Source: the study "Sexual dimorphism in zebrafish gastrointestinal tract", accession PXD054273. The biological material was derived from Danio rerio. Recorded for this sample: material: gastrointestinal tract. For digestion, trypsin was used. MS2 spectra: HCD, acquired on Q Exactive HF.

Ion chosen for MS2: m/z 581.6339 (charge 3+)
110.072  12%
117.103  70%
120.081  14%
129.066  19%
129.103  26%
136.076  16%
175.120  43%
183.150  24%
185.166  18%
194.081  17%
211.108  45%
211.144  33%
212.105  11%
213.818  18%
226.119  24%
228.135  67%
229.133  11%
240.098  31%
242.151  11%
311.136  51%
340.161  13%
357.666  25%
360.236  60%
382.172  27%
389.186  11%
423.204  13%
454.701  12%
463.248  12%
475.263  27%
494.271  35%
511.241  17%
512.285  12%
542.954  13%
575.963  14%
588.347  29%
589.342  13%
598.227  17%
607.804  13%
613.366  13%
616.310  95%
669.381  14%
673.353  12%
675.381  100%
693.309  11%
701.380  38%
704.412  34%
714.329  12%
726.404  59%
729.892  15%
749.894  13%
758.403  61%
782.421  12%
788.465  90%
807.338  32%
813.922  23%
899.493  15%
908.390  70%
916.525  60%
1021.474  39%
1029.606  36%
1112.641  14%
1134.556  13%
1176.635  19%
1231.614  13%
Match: QQAALPLLTNDDC(+57.02)KR, probability 99%
Modified residues: carbamidomethylation on C13
Theoretical neutral mass: 1741.8781 Da
Precursor error: +1.0 ppm
Backbone bonds with an ion: 8 of 14
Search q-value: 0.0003
Protein's organism: Danio rerio
Observed mass: 1741.880 Da
Specificity: one end was not made by the enzyme
Order not fixed by the main ion series: Q1-L5, C13-K14
Marked peaks:
110.072  12% unknown
117.103  70% unknown
120.081  14% unknown
129.066  19% unknown
129.103  26% unknown
136.076  16% unknown
175.120  43% y1
183.150  24% unknown
185.166  18% unknown
194.081  17% unknown
211.108  45% unknown
211.144  33% unknown
212.105  11% unknown
213.818  18% unknown
226.119  24% unknown
228.135  67% unknown
229.133  11% a2
240.098  31% b2-NH3
242.151  11% unknown
311.136  51% b3-NH3
340.161  13% unknown
357.666  25% unknown
360.236  60% unknown
382.172  27% b4-NH3
389.186  11% unknown
423.204  13% unknown
454.701  12% y7 2+
463.248  12% y3
475.263  27% unknown
494.271  35% b5-H2O
511.241  17% y8 2+
512.285  12% b5
542.954  13% unknown
575.963  14% prec-NH3 3+
588.347  29% unknown
589.342  13% unknown
598.227  17% unknown
607.804  13% y10-NH3 2+
613.366  13% unknown
616.310  95% y10 2+
669.381  14% unknown
673.353  12% unknown
675.381  100% unknown
693.309  11% y5
701.380  38% unknown
704.412  34% b7-H2O
714.329  12% unknown
726.404  59% unknown
729.892  15% unknown
749.894  13% unknown
758.403  61% unknown
782.421  12% unknown
788.465  90% unknown
807.338  32% y6
813.922  23% unknown
899.493  15% unknown
908.390  70% y7
916.525  60% unknown
1021.474  39% y8
1029.606  36% unknown
1112.641  14% unknown
1134.556  13% y9
1176.635  19% unknown
1231.614  13% y10